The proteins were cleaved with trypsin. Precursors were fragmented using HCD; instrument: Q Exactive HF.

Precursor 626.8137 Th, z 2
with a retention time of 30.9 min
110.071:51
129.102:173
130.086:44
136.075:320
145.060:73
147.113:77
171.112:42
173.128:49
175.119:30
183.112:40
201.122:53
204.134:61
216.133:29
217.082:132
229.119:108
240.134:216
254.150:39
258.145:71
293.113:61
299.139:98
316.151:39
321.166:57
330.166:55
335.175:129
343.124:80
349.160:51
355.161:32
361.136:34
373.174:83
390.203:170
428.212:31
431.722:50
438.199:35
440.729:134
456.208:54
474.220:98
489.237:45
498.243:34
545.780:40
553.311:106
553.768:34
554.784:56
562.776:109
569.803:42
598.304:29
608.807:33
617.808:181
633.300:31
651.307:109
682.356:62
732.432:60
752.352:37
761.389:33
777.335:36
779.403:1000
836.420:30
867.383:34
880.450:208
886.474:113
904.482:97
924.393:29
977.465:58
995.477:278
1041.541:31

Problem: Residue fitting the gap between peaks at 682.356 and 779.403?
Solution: gap=97.047; residue=proline (P); residue mass=97.053

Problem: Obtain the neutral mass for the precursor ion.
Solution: The m/z less the proton mass (1.00728), all multiplied by 2, is 1251.613 Da.

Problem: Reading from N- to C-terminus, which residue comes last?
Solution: That is lysine (K).

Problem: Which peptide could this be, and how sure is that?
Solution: GSIDTPEYSRK, high, 99%

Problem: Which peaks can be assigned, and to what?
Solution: 779.40 (y(6)); 136.08 (imm(Y)); 995.48 (y(8)); 240.13 (b(3)-H2O); 880.45 (y(7)); 617.81 (parent-H2O(2+)); 129.10 (y(1)-H2O); 390.20 (y(6)(2+)); 440.73 (y(7)(2+)); 217.08 (int. DT); 229.12 (int. ID); 553.31 (y(4)); 474.22 (b(5)); 373.17 (b(4)); 147.11 (y(1)); 145.06 (b(2)); 258.15 (b(3)); 682.36 (y(5)); 293.11 (int. EY); 977.47 (y(8)-H2O); 554.78 (y(9)(2+)); 330.17 (int. IDT); 456.21 (b(5)-H2O); 201.12 (int. SI); 431.72 (y(7)-H2O(2+)); 173.13 (int. SI-CO); 489.24 (y(8)-H2O(2+)); 130.09 (y(1)-NH3); 545.78 (y(9)-H2O(2+)); 183.11 (int. SI-H2O); 316.15 (int. SID); 498.24 (y(8)(2+)); 761.39 (y(6)-H2O); 355.16 (b(4)-H2O); 633.30 (int. PEYSR); 598.30 (y(10)(2+))